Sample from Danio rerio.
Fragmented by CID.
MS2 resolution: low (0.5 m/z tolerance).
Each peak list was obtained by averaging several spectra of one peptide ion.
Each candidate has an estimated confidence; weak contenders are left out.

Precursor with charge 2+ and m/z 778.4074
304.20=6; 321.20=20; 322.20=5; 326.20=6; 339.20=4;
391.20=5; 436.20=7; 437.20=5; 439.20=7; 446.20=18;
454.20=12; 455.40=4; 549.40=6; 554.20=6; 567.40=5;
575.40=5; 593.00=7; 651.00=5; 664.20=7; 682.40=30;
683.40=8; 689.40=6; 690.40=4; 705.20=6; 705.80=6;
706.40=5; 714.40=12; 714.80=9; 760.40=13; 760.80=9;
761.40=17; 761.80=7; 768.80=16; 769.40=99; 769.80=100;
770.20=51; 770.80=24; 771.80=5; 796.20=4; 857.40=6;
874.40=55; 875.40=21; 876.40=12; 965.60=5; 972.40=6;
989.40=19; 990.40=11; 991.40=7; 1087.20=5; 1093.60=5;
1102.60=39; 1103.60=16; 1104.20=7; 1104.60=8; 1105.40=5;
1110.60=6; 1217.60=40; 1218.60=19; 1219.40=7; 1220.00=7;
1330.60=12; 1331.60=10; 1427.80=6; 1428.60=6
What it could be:
  KPLDIDNANESALR (0.99)
Modified residues: none; Intensity explained: 57%; Bonds covered: 10 of 13
Peak labels: 446.20 -> y4, 575.40 -> y5, 689.40 -> y6, 760.40 -> y7, 874.40 -> y8, 989.40 -> y9, 1102.60 -> y10, 1217.60 -> y11, 1330.60 -> y12, 1427.80 -> y13, 714.40 -> y13^2, 339.20 -> b3, 454.20 -> b4, 567.40 -> b5, 682.40 -> b6, 1110.60 -> b10, 857.40 -> y8-NH3, 972.40 -> y9-NH3, 321.20 -> b3-H2O, 436.20 -> b4-H2O, 549.40 -> b5-H2O, 1093.60 -> b10-NH3, 769.80 -> precursor-H2O^2, 455.40 -> b4 13C, 683.40 -> b6 13C, 875.40 -> y8 13C, 990.40 -> y9 13C, 1103.60 -> y10 13C, 1218.60 -> y11 13C, 1331.60 -> y12 13C